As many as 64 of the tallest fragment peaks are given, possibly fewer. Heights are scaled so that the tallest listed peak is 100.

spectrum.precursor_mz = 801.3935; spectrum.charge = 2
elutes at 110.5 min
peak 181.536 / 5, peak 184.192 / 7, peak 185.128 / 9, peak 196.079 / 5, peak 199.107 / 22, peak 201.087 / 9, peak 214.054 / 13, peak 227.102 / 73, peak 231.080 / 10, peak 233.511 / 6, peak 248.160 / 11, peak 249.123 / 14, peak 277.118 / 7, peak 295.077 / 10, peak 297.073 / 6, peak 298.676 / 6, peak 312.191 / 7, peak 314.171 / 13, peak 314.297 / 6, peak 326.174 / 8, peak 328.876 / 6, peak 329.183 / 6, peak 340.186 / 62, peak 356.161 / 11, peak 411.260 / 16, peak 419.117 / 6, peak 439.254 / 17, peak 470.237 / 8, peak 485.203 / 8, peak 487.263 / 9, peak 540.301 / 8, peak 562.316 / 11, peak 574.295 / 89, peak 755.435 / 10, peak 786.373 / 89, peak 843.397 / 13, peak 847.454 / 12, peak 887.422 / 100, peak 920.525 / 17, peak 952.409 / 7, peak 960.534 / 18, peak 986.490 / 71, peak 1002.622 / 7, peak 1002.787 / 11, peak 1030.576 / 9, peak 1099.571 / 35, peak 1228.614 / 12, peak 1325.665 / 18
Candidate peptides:
#1 EFPELVTPDSPSQR	99%
Modified residues: none
Formula: C70H108N18O25
Monoisotopic mass: 1600.7733 Da
Precursor mass error: -0.5 ppm
Cleavages seen: 8 of 13
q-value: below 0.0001
Source protein: DNA ligase (ligA, Q8KF74)
Order not fixed by the main ion series: E1-F2, P8-D9, P11-R14
Explained peaks: 487.263 y4, 574.295 y5, 786.373 y7, 887.422 y8, 986.490 y9, 1099.571 y10, 1228.614 y11, 1325.665 y12, 277.118 b2, 470.237 y4-NH3, 356.161 b3-H2O, 485.203 b4-H2O, 249.123 a2, 199.107 internal TP, 227.102 internal PE, 340.186 internal PEL, 411.260 internal LVTP, 439.254 internal PELV, 540.301 internal PELVT

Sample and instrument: The sample was sourced from Chlorobaculum tepidum TLS. Recorded for this sample: material: whole cell lysate; time: 40 hours post incubation. Proteolysis was carried out with trypsin. The technique used to fragment the peptides was HCD.